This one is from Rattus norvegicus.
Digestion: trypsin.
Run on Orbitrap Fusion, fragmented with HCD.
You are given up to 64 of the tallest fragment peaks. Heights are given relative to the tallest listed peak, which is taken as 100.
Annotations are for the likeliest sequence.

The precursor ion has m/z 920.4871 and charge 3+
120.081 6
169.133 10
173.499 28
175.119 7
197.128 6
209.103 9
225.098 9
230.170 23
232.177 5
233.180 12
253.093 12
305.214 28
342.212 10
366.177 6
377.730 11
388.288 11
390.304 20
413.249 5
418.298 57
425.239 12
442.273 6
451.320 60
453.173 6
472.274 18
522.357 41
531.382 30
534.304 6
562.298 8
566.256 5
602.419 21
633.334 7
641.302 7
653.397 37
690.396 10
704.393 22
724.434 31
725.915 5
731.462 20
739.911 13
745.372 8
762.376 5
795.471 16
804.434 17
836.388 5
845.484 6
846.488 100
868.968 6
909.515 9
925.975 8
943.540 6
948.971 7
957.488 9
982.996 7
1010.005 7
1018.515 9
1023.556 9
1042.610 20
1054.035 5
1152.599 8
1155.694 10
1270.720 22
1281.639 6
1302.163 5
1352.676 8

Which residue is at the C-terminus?
Residue: lysine (K).

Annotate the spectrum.
y1: 451.320
y2: 522.357
y3: 653.397
y4: 724.434
y5: 795.471
y6: 909.515
y7: 1023.556
y8: 1152.599
y9: 1281.639
y10: 1352.676
y11^2: 745.372
y15^2: 957.488
b1: 418.298
b2: 531.382
b3: 602.419
b4: 731.462
b5: 846.488
b6: 943.540
b7: 1042.610
b8: 1155.694
b9: 1270.720
b10^2: 704.393
b11^2: 739.911
b12^2: 804.434
b14^2: 925.975
b15^2: 982.996
b16^2: 1018.515
b17^2: 1054.035
y15-NH3^2: 948.971
b16-NH3^2: 1010.005
a1: 390.304
internal PV-CO: 169.133
internal PV: 197.128
internal HA: 209.103
internal DH-CO: 225.098
internal DH: 253.093
internal LDH: 366.177
internal DPVL: 425.239
internal DHAE: 453.173
internal PVLDH: 562.298
internal PVLDHA: 633.334
tag ion: 305.214

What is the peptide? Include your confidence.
{"[TMTpro]-LLAEDPVLDHAEENNAAMAK[TMTpro]": "99%"}

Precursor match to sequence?
The calculated m/z is 920.4892, so the error is -2.2 ppm.

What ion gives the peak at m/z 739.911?
At m/z 739.911: b11^2, corresponding to the first 11 residues (LLAEDPVLDHA), charge 2+.

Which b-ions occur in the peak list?
b1, b2, b3, b4, b5, b6, b7, b8, b9, b10, b11, b12, b14, b15, b16 and b17.